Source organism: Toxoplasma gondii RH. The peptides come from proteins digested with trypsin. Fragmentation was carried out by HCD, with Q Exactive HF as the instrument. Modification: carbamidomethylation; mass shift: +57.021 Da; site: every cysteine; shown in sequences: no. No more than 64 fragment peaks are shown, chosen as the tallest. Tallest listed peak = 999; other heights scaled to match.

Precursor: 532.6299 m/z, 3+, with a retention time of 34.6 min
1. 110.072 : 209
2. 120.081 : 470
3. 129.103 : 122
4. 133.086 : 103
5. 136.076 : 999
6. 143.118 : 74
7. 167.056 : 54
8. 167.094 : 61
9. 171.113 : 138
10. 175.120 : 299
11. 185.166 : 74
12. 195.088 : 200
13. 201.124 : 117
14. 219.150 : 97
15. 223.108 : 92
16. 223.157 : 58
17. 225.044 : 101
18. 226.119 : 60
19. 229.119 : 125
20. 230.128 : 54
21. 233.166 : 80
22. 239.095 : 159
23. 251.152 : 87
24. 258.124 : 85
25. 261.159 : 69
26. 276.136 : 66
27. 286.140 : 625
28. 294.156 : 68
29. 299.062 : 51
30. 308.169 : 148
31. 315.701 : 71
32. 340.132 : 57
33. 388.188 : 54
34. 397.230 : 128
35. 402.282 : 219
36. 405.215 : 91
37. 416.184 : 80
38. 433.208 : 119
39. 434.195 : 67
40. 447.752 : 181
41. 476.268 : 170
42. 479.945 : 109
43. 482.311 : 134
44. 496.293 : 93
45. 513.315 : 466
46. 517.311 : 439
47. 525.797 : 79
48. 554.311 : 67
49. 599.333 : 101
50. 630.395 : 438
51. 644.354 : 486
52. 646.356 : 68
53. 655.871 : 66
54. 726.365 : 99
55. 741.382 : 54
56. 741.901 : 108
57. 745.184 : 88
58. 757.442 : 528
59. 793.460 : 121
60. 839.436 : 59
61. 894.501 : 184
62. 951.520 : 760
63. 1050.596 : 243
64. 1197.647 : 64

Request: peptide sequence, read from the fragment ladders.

Precursor neutral mass is 1594.868 Da (m/z 532.6299, charge state 3+).

y series, reading in from the C-terminus, initial value water plus a proton (19.018):
y1 175.120: +156.102 = R
y? 513.315: +338.195 = a stretch that the mass alone does not identify
y? 644.354: +131.039 = M
y? 757.442: +113.088 = L/I
y? 894.501: +137.059 = H
y? 951.520: +57.019 = G
y? 1050.596: +99.076 = V
y? 1197.647: +147.051 = F
Delta mass, final y ion to intact peptide (MH+): 398.23 = a stretch that the mass alone does not identify

Start at 1.007 (a proton) and follow the b series from the N-terminus:
b2 171.113: +170.106 = a gap, perhaps A + V, or G + L/I
b3 286.140: +115.027 = D
b? 839.436: +553.296 = a stretch that the mass alone does not identify

b 286.140 plus y 1197.647 differs from the neutral mass plus two protons by 113.10 = L/I

Partial sequence: [170.106 Da]DLFVGHLM[338.195 Da]R. Read L as L or I.

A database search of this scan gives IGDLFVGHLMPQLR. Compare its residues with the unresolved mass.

- IG: calculated 170.106, observed 170.106
- PQL: calculated 338.195, observed 338.195
Total: 1594.865 Da calculated, 1594.868 Da from the precursor.

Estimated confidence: near certain
Peak identities: 110.07 immonium H | 120.08 immonium F | 143.12 a2 | 167.09 internal GH-CO | 171.11 b2 | 175.12 y1 | 195.09 internal GH | 201.12 internal DL-CO | 223.16 internal HL-CO | 226.12 internal PQ | 229.12 internal DL | 233.17 internal LF-CO | 251.15 internal HL | 261.16 internal LF | 286.14 b3 | 294.16 internal VGH | 433.21 internal GDLF | 447.75 y7 2+ | 476.27 y8 2+ | 496.29 y4-NH3 | 513.32 y4 | 525.80 y9 2+ | 599.33 y10 2+ | 644.35 y5 | 655.87 y11 2+ | 741.90 y13 2+ | 757.44 y6 | 839.44 b8 | 894.50 y7 | 951.52 y8 | 1050.60 y9 | 1197.65 y10